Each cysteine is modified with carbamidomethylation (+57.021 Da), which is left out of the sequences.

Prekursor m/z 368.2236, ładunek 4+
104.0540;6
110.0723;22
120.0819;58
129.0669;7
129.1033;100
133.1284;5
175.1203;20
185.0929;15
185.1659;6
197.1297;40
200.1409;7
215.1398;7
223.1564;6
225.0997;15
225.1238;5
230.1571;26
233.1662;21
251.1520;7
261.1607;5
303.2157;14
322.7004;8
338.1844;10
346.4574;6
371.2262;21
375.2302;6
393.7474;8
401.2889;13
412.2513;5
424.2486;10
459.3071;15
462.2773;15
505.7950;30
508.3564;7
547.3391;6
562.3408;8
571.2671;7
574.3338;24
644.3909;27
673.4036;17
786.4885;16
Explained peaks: {"175.1203": "y1", "303.2157": "y2", "459.3071": "y4", "230.1571": "y4^2", "574.3338": "y5", "673.4036": "y6", "786.4885": "y7", "393.7474": "y7^2", "462.2773": "y8^2", "505.7950": "y9^2", "562.3408": "y10^2", "375.2302": "y10^3", "424.2486": "y11^3", "200.1409": "b2", "223.1564": "int. HL-CO", "225.0997": "int. SH", "233.1662": "int. FL-CO", "251.1520": "int. HL", "261.1607": "int. FL", "338.1844": "int. LSH", "110.0723": "immonium H", "120.0819": "immonium F"}
Rank 1: AKFLSHLVDGVKR [0.99]
Mods: none; Chemical formula: C67H112N20O17; Precursor error: +9.4 ppm; Matched intensity: 55%; Protein match: Exportin-7 (XPO7, Q9UIA9); Location: 301-313; Species: Homo sapiens; Neutral mass: 1468.865 Da

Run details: The biological source of the sample is Homo sapiens. Experimental condition: extract: whole proteome; method: triplex SILAC (light/medium/heavy), basic reversed-phase fractionation, Q Exactive; silac mix: light DMSO, medium lenalidomide 1 uM, heavy lenalidomide 10 uM; fraction: 22. Enzyme used for proteolysis: trypsin. The data were collected using HCD fragmentation.